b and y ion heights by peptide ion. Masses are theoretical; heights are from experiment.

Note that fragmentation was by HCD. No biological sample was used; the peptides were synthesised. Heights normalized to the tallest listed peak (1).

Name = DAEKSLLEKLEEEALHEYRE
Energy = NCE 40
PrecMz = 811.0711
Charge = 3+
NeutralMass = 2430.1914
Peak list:
1) 148.060   0.40 = y1
2) 187.071   0.58 = b2
3) 304.162   0.16 = y2
4) 316.114   0.18 = b3
5) 367.167   0.51 = y5++
6) 444.209   0.10 = b4
7) 467.225   0.95 = y3
8) 531.241   0.24 = b5
9) 596.267   0.58 = y4
10) 644.325   0.12 = b6
11) 709.333   0.18 = y11++
12) 733.326   1.00 = y5
13) 757.409   0.09 = b7
14) 773.381   0.23 = y12++
15) 846.410   0.44 = y6
16) 886.452   0.15 = b8
17) 894.444   0.10 = y14++
18) 917.448   0.68 = y7
19) 1046.490   0.43 = y8
20) 1175.533   0.54 = y9
21) 1304.575   0.45 = y10
22) 1417.659   0.26 = y11
$$$$

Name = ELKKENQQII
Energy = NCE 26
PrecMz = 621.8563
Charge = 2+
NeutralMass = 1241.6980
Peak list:
1) 132.102   0.08 = y1
2) 243.134   0.26 = b2
3) 245.186   0.62 = y2
4) 499.767   0.40 = b8++
5) 500.793   0.48 = y8++
6) 501.303   0.17 = y4
7) 556.309   1.00 = b9++
8) 557.335   0.20 = y9++
9) 628.366   0.14 = b5
10) 870.468   0.32 = b7
11) 872.484   0.24 = y7
12) 998.527   0.54 = b8
13) 1000.579   0.21 = y8
$$$$

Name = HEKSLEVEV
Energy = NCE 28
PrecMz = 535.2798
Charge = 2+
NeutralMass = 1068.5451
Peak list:
1) 118.086   0.12 = y1
2) 247.129   0.19 = y2
3) 267.109   0.18 = b2
4) 346.197   0.07 = y3
5) 362.685   0.13 = b6++
6) 395.204   0.05 = b3
7) 412.219   0.59 = b7++
8) 476.740   1.00 = b8++
9) 482.236   0.03 = b4
10) 595.320   0.09 = b5
11) 724.362   0.49 = b6
12) 803.451   0.08 = y7
13) 823.431   0.73 = b7
14) 932.494   0.08 = y8
15) 952.473   0.19 = b8
$$$$

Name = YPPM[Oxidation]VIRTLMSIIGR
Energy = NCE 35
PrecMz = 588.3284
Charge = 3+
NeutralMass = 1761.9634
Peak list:
1) 175.119   0.09 = y1
2) 232.140   0.01 = y2
3) 261.123   0.13 = b2
4) 345.224   0.03 = y3
5) 458.309   0.02 = y4
6) 487.760   0.01 = b8++
7) 505.212   0.01 = b4
8) 523.811   0.02 = y9++
9) 544.302   0.01 = b9++
10) 545.341   0.06 = y5
11) 580.353   0.05 = y10++
12) 629.887   0.11 = y11++
13) 676.381   0.05 = y6
14) 703.405   0.09 = y12++
15) 751.931   1.00 = y13++
16) 789.465   0.01 = y7
17) 800.457   0.08 = y14++
18) 890.513   0.02 = y8
$$$$